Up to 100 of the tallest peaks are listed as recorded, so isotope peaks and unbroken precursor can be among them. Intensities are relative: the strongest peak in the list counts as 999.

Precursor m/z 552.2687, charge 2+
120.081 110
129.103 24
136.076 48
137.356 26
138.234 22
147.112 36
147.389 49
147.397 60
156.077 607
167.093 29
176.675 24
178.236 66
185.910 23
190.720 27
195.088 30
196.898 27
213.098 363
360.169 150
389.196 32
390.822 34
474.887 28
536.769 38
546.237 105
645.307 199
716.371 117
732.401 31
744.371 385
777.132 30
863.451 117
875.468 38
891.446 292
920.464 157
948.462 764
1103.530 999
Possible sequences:
  MREEVVFGH	secure, 99%
Elemental formula: C48H74N14O14S
Calculated mass: 1102.5230 Da
Explained intensity: 85%
Observed mass: 1102.523 Da
Cleavage: one end was not made by the enzyme
Fragment annotation: 1103.530 -> precursor, 948.462 -> b8, 156.077 -> y1, 744.371 -> b6, 213.098 -> y2, 891.446 -> b7, 645.307 -> b5, 920.464 -> a8, 360.169 -> y3, 863.451 -> a7, 120.081 -> immonium F, 546.237 -> b4, 389.196 -> a3, 195.088 -> y2-H2O

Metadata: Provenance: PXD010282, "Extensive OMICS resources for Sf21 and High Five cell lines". The study's record names Spodoptera frugiperda and Trichoplusia ni. Sample details: strain: High Five; material: cells; extract: tryptic peptides, high pH reversed-phase prefractionated; method: MaxQuant Andromeda peak list, HCD FTMS. Cleaved with trypsin. Where isotope peaks gave a fragment's charge, it was converted to its singly charged m/z.